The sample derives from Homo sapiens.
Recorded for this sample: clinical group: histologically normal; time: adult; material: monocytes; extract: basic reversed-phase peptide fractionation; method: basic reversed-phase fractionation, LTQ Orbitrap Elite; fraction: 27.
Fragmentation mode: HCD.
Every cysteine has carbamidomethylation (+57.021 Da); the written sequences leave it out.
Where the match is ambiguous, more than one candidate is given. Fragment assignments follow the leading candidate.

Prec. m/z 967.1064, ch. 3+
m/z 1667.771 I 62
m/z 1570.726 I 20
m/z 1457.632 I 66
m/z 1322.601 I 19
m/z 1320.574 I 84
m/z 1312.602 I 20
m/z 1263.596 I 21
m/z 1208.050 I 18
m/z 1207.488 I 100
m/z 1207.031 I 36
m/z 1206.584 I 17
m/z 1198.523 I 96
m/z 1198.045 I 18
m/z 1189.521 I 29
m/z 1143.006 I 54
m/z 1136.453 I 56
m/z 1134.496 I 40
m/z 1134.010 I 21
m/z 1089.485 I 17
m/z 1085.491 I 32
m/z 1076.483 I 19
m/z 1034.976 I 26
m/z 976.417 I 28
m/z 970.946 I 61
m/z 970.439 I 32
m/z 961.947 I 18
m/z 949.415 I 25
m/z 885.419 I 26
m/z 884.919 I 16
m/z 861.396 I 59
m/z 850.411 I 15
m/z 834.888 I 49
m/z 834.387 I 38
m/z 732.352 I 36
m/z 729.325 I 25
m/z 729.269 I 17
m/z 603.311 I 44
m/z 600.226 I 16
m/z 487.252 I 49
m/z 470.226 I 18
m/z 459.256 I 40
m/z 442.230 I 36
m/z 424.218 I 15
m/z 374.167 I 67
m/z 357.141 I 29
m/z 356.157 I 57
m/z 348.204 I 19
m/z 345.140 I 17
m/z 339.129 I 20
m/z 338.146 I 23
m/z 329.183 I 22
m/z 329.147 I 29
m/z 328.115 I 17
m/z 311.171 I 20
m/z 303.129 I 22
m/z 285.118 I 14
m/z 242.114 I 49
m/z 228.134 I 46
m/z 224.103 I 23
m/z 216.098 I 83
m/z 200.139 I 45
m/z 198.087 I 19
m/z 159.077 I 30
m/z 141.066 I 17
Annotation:
- b2-H2O, 141.066
- b2, 159.077
- internal TN-H2O, 198.087
- internal NI-CO, 200.139
- internal TN, 216.098
- internal NI, 228.134
- b3-H2O, 242.114
- internal STN-H2O, 285.118
- internal STN, 303.129
- internal TNI-H2O, 311.171
- internal TNI, 329.183
- internal QDT, 345.140
- internal PLH, 348.204
- b4-H2O, 356.157
- b4-NH3, 357.141
- b4, 374.167
- a5, 459.256
- b5-NH3, 470.226
- b5, 487.252
- y5, 603.311
- y12++, 729.325
- y6, 732.352
- y14++, 834.387
- y14++ isotope, 834.888
- y7, 861.396
- y15++, 884.919
- y15++ isotope, 885.419
- y17++, 970.439
- y17++ isotope, 970.946
- y8, 976.417
- y18++, 1034.976
- y19-H2O++, 1076.483
- y19++, 1085.491
- y20-H2O++, 1134.010
- y20-NH3++, 1134.496
- y9, 1136.453
- y20++, 1143.006
- y21-NH3++, 1198.523
- y21++, 1207.031
- y10, 1207.488
- y11, 1320.574
- y12, 1457.632
- y13, 1570.726
- y14, 1667.771
Candidate: ASTNIQDTEGNTPLHLACDEERVEEA (99%)
Elemental formula: C117H187N35O49S
Precursor mass error: +1.2 ppm
Share of listed intensity explained: 81%
Organism: Homo sapiens
Observed mass: 2898.297 Da
Residues whose order the peaks leave open: A1-S2, T3-N4, G10-N11, R22-A26